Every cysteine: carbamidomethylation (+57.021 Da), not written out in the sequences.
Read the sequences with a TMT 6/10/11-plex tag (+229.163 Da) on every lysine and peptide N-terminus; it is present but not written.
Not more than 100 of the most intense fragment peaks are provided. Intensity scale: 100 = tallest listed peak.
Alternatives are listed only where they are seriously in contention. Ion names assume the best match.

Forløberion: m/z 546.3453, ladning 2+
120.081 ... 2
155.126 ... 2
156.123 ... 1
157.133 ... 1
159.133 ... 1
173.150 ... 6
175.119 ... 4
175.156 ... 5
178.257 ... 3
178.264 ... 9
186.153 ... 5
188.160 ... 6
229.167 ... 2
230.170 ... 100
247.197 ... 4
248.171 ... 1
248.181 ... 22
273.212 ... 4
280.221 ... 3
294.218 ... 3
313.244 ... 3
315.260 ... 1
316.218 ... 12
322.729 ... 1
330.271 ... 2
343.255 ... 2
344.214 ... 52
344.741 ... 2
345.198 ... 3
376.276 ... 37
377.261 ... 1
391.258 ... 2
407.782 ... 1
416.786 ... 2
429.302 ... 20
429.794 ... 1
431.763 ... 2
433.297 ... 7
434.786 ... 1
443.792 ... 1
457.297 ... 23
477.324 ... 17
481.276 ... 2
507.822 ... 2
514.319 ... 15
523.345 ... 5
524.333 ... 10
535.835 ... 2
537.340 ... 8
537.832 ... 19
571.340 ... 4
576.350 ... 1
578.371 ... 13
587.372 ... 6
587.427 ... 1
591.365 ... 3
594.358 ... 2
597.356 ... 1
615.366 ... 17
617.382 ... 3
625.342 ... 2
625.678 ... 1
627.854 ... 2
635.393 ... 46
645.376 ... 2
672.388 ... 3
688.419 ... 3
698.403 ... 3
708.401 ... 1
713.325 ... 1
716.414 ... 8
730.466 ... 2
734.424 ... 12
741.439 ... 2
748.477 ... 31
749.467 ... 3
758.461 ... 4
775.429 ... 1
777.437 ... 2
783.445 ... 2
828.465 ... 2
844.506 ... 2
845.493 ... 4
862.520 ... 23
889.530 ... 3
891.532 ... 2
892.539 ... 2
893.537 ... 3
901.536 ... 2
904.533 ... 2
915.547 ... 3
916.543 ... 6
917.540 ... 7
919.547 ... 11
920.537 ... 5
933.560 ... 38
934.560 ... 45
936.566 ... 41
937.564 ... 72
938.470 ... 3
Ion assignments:
376.276: y1
477.324: y2
578.371: y3
635.393: y4
457.297: b3
514.319: b4
615.366: b5
716.414: b6
617.382: y4-H2O
597.356: b5-H2O
698.403: b6-H2O
429.302: a3
587.372: a5
688.419: a6
537.340: parent-H2O^2
537.832: parent-NH3^2
230.170: tag ion
Leading candidate: GAVGTTK
Confidence: favoured, 70%
Neutral mass: 1090.676 Da

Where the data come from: The specimen is from Cricetulus griseus. Proteins were subjected to digestion with trypsin. Instrument = Orbitrap Fusion Lumos; fragmentation = HCD.